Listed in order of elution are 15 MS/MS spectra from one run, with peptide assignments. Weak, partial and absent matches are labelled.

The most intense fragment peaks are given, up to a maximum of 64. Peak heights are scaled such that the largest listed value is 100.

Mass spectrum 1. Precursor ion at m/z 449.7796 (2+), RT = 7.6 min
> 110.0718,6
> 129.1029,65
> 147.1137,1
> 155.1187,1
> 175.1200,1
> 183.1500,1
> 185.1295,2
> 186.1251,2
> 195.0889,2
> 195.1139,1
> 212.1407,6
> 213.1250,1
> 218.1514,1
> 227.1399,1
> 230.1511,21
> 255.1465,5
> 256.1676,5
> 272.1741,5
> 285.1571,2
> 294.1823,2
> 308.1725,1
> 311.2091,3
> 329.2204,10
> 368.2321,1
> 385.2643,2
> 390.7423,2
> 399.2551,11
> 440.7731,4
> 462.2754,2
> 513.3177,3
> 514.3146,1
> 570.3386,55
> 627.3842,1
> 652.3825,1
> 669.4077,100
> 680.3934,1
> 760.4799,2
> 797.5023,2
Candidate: TKVGQIPR [firm, 99%]
Peak annotations: 175.12 (y1) | 212.14 (b2-H2O) | 213.13 (b2-NH3) | 230.15 (b2) | 255.15 (y2-NH3) | 272.17 (y2) | 285.16 (internal-VGQ) | 311.21 (b3-H2O) | 329.22 (b3) | 368.23 (b4-H2O) | 390.74 (y7-NH3++) | 399.26 (y7++) | 440.77 (precursor-H2O++) | 513.32 (y4) | 570.34 (y5) | 627.38 (b6) | 652.38 (y6-NH3) | 669.41 (y6) | 797.50 (y7)
Further peaks fit a co-eluting peptide: HGIKPFAK (2+, m/z 449.27): 147.11 (y1) | 195.09 (b2) | 218.15 (y2) | 308.17 (b3) | 462.28 (y4) | 680.39 (b6) | 760.48 (y7)

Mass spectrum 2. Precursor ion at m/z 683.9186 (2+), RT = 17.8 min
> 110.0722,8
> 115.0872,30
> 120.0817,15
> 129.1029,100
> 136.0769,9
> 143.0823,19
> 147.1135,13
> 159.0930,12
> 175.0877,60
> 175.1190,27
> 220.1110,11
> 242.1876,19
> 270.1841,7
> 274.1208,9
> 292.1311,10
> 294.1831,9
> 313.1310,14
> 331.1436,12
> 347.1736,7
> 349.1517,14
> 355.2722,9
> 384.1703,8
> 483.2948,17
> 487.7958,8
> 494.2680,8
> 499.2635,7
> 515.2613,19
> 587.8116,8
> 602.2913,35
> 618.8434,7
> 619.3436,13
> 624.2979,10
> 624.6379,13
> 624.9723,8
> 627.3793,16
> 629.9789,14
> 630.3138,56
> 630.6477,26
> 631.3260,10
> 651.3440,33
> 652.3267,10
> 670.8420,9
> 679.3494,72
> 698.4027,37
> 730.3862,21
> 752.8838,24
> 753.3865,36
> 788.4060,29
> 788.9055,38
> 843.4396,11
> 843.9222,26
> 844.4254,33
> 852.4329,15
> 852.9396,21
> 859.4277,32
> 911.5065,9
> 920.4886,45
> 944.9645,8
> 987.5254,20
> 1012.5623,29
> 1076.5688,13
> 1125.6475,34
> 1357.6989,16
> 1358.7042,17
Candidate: IKITNVPAHVFK [firm, 99%]
Peak annotations: 110.07 (immonium H) | 120.08 (immonium F) | 129.10 (y1-H2O) | 147.11 (y1) | 242.19 (b2) | 294.18 (y2) | 355.27 (b3) | 487.80 (b9++) | 627.38 (y11++) | 698.40 (y6) | 911.51 (y8) | 1012.56 (y9) | 1125.65 (y10)

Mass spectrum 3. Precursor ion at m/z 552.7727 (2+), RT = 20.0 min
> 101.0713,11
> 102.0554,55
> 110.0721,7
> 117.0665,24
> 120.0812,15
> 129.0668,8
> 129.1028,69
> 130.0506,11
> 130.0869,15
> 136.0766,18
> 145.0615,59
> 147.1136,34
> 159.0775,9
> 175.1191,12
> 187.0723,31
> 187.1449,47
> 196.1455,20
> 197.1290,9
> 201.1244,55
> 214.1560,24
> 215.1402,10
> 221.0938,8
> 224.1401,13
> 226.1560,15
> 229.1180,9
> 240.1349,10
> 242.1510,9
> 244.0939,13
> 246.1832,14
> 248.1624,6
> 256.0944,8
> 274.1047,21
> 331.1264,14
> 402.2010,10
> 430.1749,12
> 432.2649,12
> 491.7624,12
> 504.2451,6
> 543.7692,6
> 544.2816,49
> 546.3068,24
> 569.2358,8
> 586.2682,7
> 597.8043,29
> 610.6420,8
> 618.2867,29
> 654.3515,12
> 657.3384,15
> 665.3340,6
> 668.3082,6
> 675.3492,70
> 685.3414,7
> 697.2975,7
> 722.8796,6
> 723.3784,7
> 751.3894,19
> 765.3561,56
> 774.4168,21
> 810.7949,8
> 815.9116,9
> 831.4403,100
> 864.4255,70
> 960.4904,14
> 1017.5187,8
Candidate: SGEGVENWVK [firm, 99%]
Peak annotations: 102.06 (immonium E) | 117.07 (a2) | 129.10 (y1-H2O) | 130.09 (y1-NH3) | 145.06 (b2) | 147.11 (y1) | 244.09 (internal-GEG) | 246.18 (y2) | 256.09 (b3-H2O) | 274.10 (b3) | 331.13 (b4) | 430.17 (internal-ENW) | 432.26 (y3) | 543.77 (precursor-H2O++) | 546.31 (y4) | 657.34 (y5-H2O) | 675.35 (y5) | 774.42 (y6) | 831.44 (y7) | 960.49 (y8)
Further peaks fit a co-eluting peptide: QIVFNEEAR (2+, m/z 553.29): 175.12 (y1) | 242.15 (b2) | 504.25 (y4) | 618.29 (y5) | 765.36 (y6) | 864.43 (y7)

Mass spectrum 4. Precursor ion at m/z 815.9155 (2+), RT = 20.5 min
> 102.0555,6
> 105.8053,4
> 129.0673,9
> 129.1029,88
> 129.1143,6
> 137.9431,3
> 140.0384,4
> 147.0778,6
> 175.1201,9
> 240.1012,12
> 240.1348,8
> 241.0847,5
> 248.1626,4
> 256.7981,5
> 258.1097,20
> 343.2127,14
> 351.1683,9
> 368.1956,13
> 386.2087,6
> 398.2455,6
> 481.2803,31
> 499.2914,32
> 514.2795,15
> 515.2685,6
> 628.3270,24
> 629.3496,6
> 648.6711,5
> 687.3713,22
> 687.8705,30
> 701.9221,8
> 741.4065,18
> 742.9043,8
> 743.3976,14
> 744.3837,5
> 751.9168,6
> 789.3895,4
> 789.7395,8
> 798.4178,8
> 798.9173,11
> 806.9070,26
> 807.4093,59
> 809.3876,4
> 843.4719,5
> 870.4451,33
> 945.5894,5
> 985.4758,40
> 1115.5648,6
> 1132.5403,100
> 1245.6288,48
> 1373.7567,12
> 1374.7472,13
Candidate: EQKIFDELNGNPAR [firm, 99%]
Peak annotations: 102.06 (a1) | 129.11 (immonium R) | 175.12 (y1) | 240.10 (b2-H2O) | 241.08 (b2-NH3) | 258.11 (b2) | 343.21 (y3) | 368.20 (b3-H2O) | 386.21 (b3) | 481.28 (b4-H2O) | 499.29 (b4) | 514.28 (y5) | 628.33 (y6) | 687.37 (y12++) | 687.87 (y12++ isotope) | 741.41 (y7) | 806.91 (precursor-H2O++) | 807.41 (precursor-NH3++) | 870.45 (y8) | 985.48 (y9) | 1132.54 (y10) | 1245.63 (y11)

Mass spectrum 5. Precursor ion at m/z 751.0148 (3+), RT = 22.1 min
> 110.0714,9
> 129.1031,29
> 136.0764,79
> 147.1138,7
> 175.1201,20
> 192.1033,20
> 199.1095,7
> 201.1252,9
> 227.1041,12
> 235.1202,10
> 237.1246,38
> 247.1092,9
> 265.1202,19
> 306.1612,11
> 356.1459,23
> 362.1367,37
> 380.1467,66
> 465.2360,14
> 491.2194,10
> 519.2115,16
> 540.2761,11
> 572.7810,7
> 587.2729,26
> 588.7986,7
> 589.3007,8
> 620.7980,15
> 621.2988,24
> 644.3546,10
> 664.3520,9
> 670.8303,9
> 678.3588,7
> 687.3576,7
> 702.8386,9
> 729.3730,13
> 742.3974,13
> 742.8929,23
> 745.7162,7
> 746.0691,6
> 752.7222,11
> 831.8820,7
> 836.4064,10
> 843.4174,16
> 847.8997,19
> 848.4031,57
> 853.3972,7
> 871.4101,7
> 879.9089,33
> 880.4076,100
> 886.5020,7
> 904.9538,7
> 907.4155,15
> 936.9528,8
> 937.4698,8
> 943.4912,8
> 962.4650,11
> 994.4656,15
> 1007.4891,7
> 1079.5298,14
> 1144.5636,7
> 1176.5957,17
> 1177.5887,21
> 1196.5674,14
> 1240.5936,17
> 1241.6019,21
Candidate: YTDLPEEYPHVAEFHTM(+15.99)R [good, 90%]
Peak annotations: 110.07 (immonium H) | 136.08 (immonium Y) | 175.12 (y1) | 237.12 (a2) | 247.11 (b2-H2O) | 265.12 (b2) | 356.15 (internal-PEE) | 362.14 (b3-H2O) | 380.15 (b3) | 519.21 (internal-PEEY) | 588.80 (y10-CH4SO++) | 589.30 (y10-CH4SO++ isotope) | 620.80 (y10++) | 843.42 (y7-CH4SO) | 847.90 (y14-CH4SO++) | 879.91 (y14++) | 907.42 (y7) | 1176.60 (y10-CH4SO) | 1177.59 (y10-CH4SO isotope) | 1240.59 (y10) | 1241.60 (y10 isotope)

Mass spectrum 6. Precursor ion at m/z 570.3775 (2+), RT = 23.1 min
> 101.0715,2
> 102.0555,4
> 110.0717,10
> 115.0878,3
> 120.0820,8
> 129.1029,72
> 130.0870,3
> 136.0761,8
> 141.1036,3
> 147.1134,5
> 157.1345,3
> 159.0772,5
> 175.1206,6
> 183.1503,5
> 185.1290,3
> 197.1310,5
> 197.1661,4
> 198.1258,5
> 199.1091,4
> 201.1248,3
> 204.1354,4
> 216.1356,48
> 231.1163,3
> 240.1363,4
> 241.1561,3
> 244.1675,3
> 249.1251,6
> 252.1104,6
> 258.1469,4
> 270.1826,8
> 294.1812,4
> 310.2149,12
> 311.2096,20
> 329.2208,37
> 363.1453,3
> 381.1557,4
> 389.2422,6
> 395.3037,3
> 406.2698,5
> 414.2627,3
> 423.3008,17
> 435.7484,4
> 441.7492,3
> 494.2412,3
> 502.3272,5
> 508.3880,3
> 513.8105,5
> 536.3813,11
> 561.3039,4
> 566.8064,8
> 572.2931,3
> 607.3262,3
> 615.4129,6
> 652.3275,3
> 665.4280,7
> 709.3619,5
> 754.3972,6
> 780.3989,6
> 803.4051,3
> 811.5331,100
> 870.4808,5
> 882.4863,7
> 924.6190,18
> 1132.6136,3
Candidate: SKIPVLLIEK [firm, 99%]
Peak annotations: 102.06 (immonium E) | 129.10 (y1-H2O) | 130.09 (y1-NH3) | 147.11 (y1) | 197.13 (internal-PV) | 198.13 (b2-H2O) | 199.11 (b2-NH3) | 216.14 (b2) | 258.15 (y2-H2O) | 310.21 (internal-IPV) | 311.21 (b3-H2O) | 329.22 (b3) | 389.24 (y3) | 406.27 (y7++) | 423.30 (internal-IPVL) | 502.33 (y4) | 536.38 (internal-PVLLI) | 615.41 (y5) | 665.43 (internal-PVLLIE) | 811.53 (y7) | 924.62 (y8)

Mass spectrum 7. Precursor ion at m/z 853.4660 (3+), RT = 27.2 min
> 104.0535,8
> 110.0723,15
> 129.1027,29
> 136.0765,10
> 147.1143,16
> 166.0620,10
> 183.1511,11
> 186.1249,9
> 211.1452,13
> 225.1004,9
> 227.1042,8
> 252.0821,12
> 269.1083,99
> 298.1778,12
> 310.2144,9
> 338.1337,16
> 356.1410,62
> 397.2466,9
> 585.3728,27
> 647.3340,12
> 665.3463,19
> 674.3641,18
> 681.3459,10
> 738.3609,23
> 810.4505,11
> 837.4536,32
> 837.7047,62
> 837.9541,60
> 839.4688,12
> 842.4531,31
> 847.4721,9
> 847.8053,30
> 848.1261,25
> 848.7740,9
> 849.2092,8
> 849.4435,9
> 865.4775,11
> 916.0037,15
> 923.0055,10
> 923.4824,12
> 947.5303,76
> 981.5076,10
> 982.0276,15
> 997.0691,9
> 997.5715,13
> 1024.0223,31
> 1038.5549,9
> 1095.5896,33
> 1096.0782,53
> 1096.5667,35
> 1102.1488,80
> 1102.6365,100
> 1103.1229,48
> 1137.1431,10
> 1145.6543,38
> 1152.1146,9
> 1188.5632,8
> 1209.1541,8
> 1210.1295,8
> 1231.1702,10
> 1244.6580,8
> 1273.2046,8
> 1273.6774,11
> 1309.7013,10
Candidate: MHSPLVPIPPRASQYGIEPELVK [good, 90%]
Peak annotations: 104.05 (immonium M) | 110.07 (immonium H) | 129.10 (y1-H2O) | 136.08 (immonium Y) | 147.11 (y1) | 183.15 (internal-PL-CO) | 211.15 (internal-PL) | 225.10 (internal-HS) | 227.10 (b4++) | 269.11 (b2) | 298.18 (internal-SPL) | 310.21 (internal-PLV) | 338.13 (b3-H2O) | 356.14 (b3) | 397.25 (internal-SPLV) | 585.37 (y5) | 647.33 (b6-H2O) | 665.35 (b6) | 837.95 (b15++) | 842.45 (y15++) | 847.47 (precursor-H2O+++) | 847.81 (precursor-NH3+++) | 923.01 (b17++) | 947.53 (y17++) | 997.07 (y18++) | 997.57 (y18++ isotope) | 1102.15 (y20++) | 1137.14 (y21-NH3++) | 1145.65 (y21++) | 1244.66 (y11-H2O)

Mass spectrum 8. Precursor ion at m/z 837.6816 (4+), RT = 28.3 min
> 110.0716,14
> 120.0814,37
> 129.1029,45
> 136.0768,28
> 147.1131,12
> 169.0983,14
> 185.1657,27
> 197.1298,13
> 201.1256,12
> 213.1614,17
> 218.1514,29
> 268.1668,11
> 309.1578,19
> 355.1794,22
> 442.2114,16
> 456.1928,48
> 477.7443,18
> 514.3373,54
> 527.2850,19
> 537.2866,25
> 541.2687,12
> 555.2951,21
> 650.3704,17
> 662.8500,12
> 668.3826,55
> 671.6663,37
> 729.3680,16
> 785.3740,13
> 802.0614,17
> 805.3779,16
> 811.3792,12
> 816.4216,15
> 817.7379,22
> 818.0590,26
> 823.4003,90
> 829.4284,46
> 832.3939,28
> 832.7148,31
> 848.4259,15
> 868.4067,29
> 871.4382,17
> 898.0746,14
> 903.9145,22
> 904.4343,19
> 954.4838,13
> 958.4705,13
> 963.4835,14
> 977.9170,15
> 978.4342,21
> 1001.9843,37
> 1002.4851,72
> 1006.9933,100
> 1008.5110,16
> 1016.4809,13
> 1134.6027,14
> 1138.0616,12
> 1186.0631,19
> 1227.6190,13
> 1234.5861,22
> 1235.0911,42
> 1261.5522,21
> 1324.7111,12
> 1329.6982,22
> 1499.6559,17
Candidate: IVPAWSILPPNM(+15.99)PGYQENPSGYKYDPAKAK [good, 90%]
Peak annotations: 129.10 (y1-H2O) | 136.08 (immonium Y) | 147.11 (y1) | 185.17 (a2) | 201.13 (y2-NH3) | 213.16 (b2) | 218.15 (y2) | 268.17 (internal-VPA) | 309.16 (internal-PPN) | 355.18 (internal-PAW) | 442.21 (internal-PAWS) | 456.19 (internal-PPNM(+15.99)) | 514.34 (y5) | 555.30 (internal-PAWSI) | 662.85 (y12++) | 668.38 (internal-PAWSIL) | 671.67 (y18+++) | 823.40 (y22+++) | 848.43 (y15++) | 958.47 (y17++) | 1006.99 (y18++) | 1186.06 (y21++) | 1234.59 (y22++) | 1235.09 (y22++ isotope) | 1324.71 (y12)

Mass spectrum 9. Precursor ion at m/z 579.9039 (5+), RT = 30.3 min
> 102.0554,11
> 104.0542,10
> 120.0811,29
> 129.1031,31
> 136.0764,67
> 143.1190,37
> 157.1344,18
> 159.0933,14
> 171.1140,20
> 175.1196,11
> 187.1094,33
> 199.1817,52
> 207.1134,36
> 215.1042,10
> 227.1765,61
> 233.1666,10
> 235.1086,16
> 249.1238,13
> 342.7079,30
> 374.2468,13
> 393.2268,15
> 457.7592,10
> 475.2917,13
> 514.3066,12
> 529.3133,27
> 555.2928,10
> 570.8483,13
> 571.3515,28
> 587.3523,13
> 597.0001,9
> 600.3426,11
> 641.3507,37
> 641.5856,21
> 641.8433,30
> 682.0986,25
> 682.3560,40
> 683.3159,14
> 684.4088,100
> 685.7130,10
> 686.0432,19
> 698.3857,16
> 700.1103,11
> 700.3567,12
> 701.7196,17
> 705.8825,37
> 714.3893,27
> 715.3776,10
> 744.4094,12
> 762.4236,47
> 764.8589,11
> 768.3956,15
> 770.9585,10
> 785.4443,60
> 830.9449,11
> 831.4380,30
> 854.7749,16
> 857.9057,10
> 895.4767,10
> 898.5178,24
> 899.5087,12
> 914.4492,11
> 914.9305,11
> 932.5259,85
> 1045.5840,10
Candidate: VAYADMSNHSRQPLQWLLANAPKER [good, 90%]
Peak annotations: 102.06 (immonium E) | 104.05 (immonium M) | 136.08 (immonium Y) | 143.12 (a2) | 159.09 (immonium W) | 171.11 (b2) | 175.12 (y1) | 529.31 (y4) | 600.34 (y5) | 714.39 (y6) | 768.40 (y7-NH3) | 854.77 (y22+++) | 898.52 (y8)

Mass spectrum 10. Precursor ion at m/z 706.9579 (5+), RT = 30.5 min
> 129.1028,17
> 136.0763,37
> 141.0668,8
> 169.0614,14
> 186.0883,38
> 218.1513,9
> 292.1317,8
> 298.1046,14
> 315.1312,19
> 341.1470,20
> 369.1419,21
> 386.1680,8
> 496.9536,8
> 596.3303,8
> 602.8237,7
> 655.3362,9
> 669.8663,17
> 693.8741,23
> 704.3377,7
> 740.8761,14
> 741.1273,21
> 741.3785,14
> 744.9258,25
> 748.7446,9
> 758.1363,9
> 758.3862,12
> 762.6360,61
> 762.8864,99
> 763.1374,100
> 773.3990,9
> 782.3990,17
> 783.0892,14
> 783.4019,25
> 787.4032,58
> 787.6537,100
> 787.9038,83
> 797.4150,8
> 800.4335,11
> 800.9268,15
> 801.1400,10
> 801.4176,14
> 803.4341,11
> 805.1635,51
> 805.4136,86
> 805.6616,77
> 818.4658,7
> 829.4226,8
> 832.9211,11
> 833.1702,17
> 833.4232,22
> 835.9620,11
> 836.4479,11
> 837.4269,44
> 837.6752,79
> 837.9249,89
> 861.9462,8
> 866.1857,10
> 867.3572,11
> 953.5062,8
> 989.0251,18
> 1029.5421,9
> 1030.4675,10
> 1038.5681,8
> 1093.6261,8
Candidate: MGHPESEVYLSGPAVAAASAVRGEISHPREVVGNG [tentative, 60%]
Peak annotations: 136.08 (immonium Y) | 748.74 (y23+++) | 803.43 (y15++) | 867.36 (b8) | 953.51 (y19++) | 989.03 (y20++) | 1029.54 (y21-H2O++) | 1038.57 (y21++)

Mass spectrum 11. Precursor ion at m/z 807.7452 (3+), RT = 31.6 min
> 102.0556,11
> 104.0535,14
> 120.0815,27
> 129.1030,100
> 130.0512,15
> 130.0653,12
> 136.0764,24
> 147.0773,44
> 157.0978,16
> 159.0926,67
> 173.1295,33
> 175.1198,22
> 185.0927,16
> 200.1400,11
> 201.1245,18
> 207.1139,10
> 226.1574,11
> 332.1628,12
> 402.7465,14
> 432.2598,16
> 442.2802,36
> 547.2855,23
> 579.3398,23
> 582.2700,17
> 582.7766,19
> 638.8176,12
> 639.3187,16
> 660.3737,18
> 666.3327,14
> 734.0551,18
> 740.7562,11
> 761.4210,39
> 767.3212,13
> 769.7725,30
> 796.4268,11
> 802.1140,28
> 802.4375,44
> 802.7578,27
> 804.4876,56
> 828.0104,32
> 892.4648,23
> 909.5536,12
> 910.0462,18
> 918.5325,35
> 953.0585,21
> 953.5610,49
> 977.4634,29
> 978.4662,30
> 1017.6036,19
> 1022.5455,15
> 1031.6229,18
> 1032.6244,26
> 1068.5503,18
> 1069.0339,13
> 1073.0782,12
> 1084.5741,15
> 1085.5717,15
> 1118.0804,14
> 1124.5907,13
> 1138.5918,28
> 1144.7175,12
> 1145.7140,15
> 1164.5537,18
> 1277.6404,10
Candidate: TVEIREIQDFLDKRSPDTMQ [tentative, 60%]
Peak annotations: 102.06 (immonium E) | 104.05 (immonium M) | 120.08 (immonium F) | 130.05 (y1-NH3) | 147.08 (y1) | 173.13 (a2) | 201.12 (b2) | 1084.57 (b9) | 1085.57 (b9 isotope)
Further peaks fit a co-eluting peptide: DSGEKSYPIWLLLNPKHPAVR (3+, m/z 807.44): 175.12 (y1) | 442.28 (y4) | 579.34 (y5) | 767.32 (b7) | 804.49 (y7) | 918.53 (y8) | 977.46 (b9)

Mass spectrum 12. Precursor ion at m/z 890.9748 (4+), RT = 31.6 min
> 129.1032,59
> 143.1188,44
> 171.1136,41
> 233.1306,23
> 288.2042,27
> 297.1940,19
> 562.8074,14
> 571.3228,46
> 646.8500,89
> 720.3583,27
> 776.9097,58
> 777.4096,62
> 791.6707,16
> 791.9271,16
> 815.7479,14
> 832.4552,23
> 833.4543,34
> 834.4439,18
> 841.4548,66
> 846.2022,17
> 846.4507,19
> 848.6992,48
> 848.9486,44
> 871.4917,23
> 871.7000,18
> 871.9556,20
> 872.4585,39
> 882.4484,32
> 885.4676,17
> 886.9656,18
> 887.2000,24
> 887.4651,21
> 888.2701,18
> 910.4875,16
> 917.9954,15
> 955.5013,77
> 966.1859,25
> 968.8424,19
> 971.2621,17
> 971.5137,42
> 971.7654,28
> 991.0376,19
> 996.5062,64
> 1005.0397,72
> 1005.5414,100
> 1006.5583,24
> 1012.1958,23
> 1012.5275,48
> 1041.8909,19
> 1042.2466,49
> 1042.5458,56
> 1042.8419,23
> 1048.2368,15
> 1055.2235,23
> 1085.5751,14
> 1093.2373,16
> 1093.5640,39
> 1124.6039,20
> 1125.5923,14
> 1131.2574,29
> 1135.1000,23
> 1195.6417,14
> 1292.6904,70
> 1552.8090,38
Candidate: AVLDKMEAQLRPVETPMVPYPAKYITQASGEK [good, 90%]
Peak annotations: 129.10 (y1-H2O) | 143.12 (a2) | 171.11 (b2) | 297.19 (internal-PAK) | 562.81 (y10++) | 646.85 (y12++) | 720.36 (y7) | 776.91 (y14++) | 777.41 (y14++ isotope) | 832.46 (b15-H2O++) | 841.45 (b15++) | 955.50 (b17++) | 996.51 (y9) | 1005.04 (b18++) | 1005.54 (b18++ isotope) | 1012.20 (y27+++) | 1012.53 (y27+++ isotope) | 1093.24 (y29+++) | 1093.56 (y29+++ isotope) | 1124.60 (y10) | 1135.10 (b20++) | 1195.64 (y11) | 1292.69 (y12) | 1552.81 (y14)

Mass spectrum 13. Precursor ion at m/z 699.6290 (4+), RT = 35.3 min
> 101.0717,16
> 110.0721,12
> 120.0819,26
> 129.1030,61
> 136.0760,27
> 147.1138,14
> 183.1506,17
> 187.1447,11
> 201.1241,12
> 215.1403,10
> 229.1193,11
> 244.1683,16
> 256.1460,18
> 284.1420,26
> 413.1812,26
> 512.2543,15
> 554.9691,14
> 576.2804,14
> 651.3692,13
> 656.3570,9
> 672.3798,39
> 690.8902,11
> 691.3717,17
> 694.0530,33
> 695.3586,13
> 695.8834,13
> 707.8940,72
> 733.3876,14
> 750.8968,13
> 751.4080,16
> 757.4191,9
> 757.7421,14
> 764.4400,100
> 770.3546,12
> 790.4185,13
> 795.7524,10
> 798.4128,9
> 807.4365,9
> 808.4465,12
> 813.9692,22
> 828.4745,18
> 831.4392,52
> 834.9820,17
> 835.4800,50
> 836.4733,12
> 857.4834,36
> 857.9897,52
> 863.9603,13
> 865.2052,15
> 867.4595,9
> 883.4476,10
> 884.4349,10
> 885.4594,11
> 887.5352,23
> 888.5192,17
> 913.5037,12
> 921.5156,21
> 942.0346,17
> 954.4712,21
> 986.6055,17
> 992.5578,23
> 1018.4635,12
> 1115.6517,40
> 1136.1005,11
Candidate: SKYFEDLAQSVIAGQQERVKELTR [good, 90%]
Peak annotations: 101.07 (immonium Q) | 120.08 (immonium F) | 136.08 (immonium Y) | 576.28 (b10-H2O++) | 672.38 (y11++) | 691.37 (b12++) | 695.36 (precursor-NH3++++) | 707.89 (y12++) | 757.42 (y20+++) | 764.44 (y13++) | 770.35 (b6) | 813.97 (y14++) | 857.48 (y15++) | 857.99 (y15++ isotope) | 883.45 (b16++) | 921.52 (y16++) | 954.47 (b8)

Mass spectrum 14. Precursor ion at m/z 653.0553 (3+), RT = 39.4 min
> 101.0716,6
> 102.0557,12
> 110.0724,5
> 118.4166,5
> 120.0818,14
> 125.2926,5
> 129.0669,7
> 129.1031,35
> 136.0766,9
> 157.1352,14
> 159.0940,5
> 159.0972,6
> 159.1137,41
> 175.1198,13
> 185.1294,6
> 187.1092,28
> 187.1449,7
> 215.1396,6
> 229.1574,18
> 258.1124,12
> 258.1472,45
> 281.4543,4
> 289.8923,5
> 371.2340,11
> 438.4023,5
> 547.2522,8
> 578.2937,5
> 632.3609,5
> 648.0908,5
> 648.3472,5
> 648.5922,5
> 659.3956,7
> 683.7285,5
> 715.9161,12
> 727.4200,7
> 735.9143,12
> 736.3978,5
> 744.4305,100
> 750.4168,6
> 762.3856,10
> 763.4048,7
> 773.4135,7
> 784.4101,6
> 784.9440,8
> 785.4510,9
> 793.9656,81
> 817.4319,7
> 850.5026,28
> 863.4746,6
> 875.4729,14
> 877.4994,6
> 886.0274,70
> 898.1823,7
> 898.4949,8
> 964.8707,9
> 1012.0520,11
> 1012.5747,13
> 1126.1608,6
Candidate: SVALVGNAAQVFRDLLKR [good, 90%]
Peak annotations: 101.07 (immonium Q) | 120.08 (immonium F) | 157.14 (internal-AL-CO) | 159.11 (a2) | 175.12 (y1) | 185.13 (internal-AL) | 187.11 (b2) | 258.15 (b3) | 371.23 (b4) | 715.92 (y12++) | 735.91 (y13-NH3++) | 744.43 (y13++) | 785.45 (y14-NH3++) | 793.97 (y14++) | 850.50 (y15++) | 886.03 (y16++)

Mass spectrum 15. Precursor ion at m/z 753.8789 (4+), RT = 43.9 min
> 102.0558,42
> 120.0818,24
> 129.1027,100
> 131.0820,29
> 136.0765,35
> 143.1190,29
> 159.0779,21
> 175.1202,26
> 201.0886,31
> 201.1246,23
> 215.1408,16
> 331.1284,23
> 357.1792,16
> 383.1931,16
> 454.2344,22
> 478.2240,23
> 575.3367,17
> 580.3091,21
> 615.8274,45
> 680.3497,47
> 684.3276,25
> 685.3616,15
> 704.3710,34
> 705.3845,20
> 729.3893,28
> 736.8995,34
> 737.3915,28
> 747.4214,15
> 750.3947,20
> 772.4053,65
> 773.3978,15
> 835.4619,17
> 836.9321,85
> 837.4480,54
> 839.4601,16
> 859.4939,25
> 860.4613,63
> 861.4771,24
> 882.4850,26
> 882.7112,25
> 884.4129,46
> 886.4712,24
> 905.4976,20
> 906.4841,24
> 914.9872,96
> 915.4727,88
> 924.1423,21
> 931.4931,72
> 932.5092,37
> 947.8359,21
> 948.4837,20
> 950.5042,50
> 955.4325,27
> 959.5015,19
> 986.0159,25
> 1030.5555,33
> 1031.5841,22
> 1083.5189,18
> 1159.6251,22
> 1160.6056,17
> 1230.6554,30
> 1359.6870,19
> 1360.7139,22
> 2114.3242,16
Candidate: SAPGVEATEAEAAGVEALEAEVAGVESAGGKR [firm, 99%]
Peak annotations: 102.06 (immonium E) | 131.08 (a2) | 159.08 (b2) | 175.12 (y1) | 201.09 (internal-EA) | 357.18 (internal-GVEA) | 383.19 (internal-PGVE) | 454.23 (internal-PGVEA) | 575.34 (y6) | 580.31 (y12++) | 615.83 (y13++) | 680.35 (y14++) | 704.37 (y7) | 736.90 (y15++) | 772.41 (y16++) | 836.93 (y17++) | 860.46 (y9) | 886.47 (y18++) | 914.99 (y19++) | 931.49 (y10) | 950.50 (y20++) | 986.02 (y21++) | 1030.56 (y11) | 1159.63 (y12) | 1230.66 (y13) | 1359.69 (y14)

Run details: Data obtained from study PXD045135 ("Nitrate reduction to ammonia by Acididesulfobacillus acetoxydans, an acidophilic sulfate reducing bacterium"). Species of origin: Acididesulfobacillus acetoxydans. Cells sonicated, proteins reduced, alkylated, captured by protein aggregation capture, trypsin digested, C8 cleanup; nanoLC EASY-nLC1000 C18 50 min gradient, Orbitrap Exploris 480 DDA, MaxQuant LFQ. Sample conditions: strain: DSM 29876; material: cells; medium: anoxic basal medium with glycerol and yeast extract; time: mid-exponential phase; treatment: sulfate as electron acceptor (20 mM sulfate). Protease: trypsin. For these measurements the instrument was Orbitrap Exploris 480 and fragmentation was done by HCD.